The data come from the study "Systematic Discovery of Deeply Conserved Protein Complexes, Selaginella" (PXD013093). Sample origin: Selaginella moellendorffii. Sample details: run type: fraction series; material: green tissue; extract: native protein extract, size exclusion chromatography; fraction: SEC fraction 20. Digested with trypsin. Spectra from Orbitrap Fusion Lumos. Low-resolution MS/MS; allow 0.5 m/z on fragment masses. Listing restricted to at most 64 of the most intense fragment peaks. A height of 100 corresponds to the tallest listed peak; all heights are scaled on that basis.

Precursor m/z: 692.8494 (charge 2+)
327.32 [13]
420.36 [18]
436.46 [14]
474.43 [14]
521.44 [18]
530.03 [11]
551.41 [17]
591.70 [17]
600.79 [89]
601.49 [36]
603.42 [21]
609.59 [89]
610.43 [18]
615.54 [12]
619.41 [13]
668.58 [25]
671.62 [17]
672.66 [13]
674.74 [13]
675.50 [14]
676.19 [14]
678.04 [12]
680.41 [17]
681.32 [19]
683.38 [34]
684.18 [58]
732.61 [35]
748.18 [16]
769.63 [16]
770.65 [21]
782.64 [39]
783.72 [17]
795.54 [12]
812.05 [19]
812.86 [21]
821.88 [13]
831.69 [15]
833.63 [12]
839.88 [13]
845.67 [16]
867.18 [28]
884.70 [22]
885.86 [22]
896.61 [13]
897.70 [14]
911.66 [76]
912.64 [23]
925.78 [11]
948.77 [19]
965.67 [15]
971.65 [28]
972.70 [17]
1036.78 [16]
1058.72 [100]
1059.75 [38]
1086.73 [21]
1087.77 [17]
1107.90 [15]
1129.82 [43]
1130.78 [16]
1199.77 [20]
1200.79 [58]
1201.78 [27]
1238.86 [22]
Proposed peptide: AIAAFENFTAAMK
Reliability: 99%
PTMs: none; Monoisotopic mass: 1383.6857 Da; Mass error: -1.0 ppm; Intensity explained: 43%; Cleavages seen: 11 of 12; Protein: Lipoxygenase (SELMODRAFT_446635, D8ST62); Residues: 782-794; Protein's organism: Selaginella moellendorffii; Precursor neutral mass: 1383.684 Da; Order not shown by the fragments: A1-I2
Fragment annotation: 420.36 y_4, 521.44 y_5, 668.58 y_6, 782.64 y_7, 911.66 y_8, 1058.72 y_9, 530.03 y_9^2, 1129.82 y_10, 1200.79 y_11, 327.32 b_4, 474.43 b_5, 603.42 b_6, 965.67 b_9, 1036.78 b_10, 1107.90 b_11, 1238.86 b_12, 684.18 prec-H2O^2, 783.72 y_7 iso1, 912.64 y_8 iso1, 1059.75 y_9 iso1, 1130.78 y_10 iso1, 1201.78 y_11 iso1